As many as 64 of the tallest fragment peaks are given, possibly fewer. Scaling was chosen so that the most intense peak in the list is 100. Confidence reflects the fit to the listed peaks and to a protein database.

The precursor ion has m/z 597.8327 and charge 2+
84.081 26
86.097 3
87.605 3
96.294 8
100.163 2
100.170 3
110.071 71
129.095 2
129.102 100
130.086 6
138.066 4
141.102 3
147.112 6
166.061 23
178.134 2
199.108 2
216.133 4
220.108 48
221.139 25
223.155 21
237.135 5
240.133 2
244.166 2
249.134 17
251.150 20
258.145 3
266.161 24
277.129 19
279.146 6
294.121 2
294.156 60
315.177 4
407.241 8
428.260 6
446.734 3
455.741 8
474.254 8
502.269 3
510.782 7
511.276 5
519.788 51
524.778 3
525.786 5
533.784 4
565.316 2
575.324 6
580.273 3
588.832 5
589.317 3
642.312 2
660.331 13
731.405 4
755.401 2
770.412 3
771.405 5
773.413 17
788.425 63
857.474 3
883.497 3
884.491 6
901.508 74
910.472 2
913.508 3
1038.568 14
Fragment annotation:
129.102: a1
901.508: y8
110.071: imm H
788.425: y7
294.156: b2
519.788: y9^2
84.081: imm K-NH3
266.161: a2
223.155: internal HL-CO
251.150: internal HL
1038.568: y9
407.241: b3
474.254: y4
510.782: y9-H2O^2
884.491: y8-NH3
130.086: y1-NH3
428.260: internal LGTR
147.112: y1
771.405: y7-NH3
511.276: y9-NH3^2
588.832: precursor-H2O^2
315.177: internal GTR
731.405: y6
86.097: imm L/I
589.317: precursor-NH3^2
883.497: y8-H2O
524.778: b9^2
770.412: y7-H2O
258.145: y2-H2O
199.108: internal PT
Peptide call: [+57.0215]-VHLGTRPTEK (80%)
Precursor neutral mass: 1193.651 Da

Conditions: Source organism: Escherichia coli. Proteins were cut into peptides with trypsin. The instrument in this experiment was Q Exactive; ions were fragmented by HCD.